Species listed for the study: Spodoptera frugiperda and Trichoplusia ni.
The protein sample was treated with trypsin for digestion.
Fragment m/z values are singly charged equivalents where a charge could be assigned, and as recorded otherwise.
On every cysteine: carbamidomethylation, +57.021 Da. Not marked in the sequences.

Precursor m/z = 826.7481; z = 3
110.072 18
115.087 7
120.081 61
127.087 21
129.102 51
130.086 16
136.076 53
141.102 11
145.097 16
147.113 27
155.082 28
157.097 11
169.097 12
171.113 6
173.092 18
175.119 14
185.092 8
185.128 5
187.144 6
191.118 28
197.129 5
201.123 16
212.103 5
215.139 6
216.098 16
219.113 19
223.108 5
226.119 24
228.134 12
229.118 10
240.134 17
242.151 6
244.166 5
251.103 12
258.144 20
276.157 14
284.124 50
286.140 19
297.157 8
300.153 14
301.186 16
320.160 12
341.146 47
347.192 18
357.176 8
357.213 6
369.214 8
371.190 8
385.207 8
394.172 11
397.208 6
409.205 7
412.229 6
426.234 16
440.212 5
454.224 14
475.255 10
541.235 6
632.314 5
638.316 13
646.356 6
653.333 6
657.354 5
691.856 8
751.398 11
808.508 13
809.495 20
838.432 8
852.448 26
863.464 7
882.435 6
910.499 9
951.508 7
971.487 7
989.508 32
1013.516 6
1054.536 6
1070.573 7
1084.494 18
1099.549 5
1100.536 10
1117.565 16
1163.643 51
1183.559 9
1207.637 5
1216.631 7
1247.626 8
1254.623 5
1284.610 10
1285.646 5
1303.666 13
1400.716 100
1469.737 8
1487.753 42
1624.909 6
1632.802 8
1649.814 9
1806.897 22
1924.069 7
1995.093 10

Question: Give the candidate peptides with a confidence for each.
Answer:
  FAGPADIGVYSPSVQHTLYQAEK (prob. 99%)

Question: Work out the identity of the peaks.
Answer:
ion	m/z
imm H	110.07
imm F	120.08
int. GP-CO	127.09
y1-H2O+	129.10
y1-NH3+	130.09
imm Y	136.08
int. PA-CO	141.10
y1+	147.11
int. GP	155.08
int. GV	157.10
int. PA	169.10
int. IG	171.11
int. SP	185.09
int. TL-CO	187.14
a2+	191.12
int. TL-H2O	197.13
int. DI-CO	201.12
int. TL	215.14
b2+	219.11
int. YS-CO	223.11
int. AGP	226.12
int. VQ	228.13
int. DI	229.12
int. YS	251.10
y2-H2O+	258.14
y2+	276.16
int. PAD	284.12
int. DIG	286.14
int. AGPA	297.16
int. ADI	300.15
int. GVY	320.16
int. GPAD	341.15
y3+	347.19
int. ADIG	357.18
int. SPSV	371.19
int. DIGV	385.21
int. PADI	397.21
y4+	475.26
b6-H2O+	541.24
y5+	638.32
y12-H2O++	691.86
y6+	751.40
y7+	852.45
y8-H2O+	971.49
y8+	989.51
y9-H2O+	1099.55
y9-NH3+	1100.54
y9+	1117.57
y10+	1216.63
y11-H2O+	1285.65
y11+	1303.67
y12+	1400.72
y13-H2O+	1469.74
y13+	1487.75
y14-H2O+	1632.80
y16+	1806.90

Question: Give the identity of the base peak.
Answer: m/z 1400.716: y12+, the last 12 residues (PSVQHTLYQAEK), charge 1+.

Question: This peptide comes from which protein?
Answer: Uricase (SFRICE_004098, A0A2H1VTU1, Spodoptera frugiperda), residues 250 to 272; the same sequence is also encoded elsewhere (other genes: 1).

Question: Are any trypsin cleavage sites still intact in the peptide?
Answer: Count: 0.

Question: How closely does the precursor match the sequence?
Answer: The error is -0.1 ppm, given a calculated m/z of 826.7482.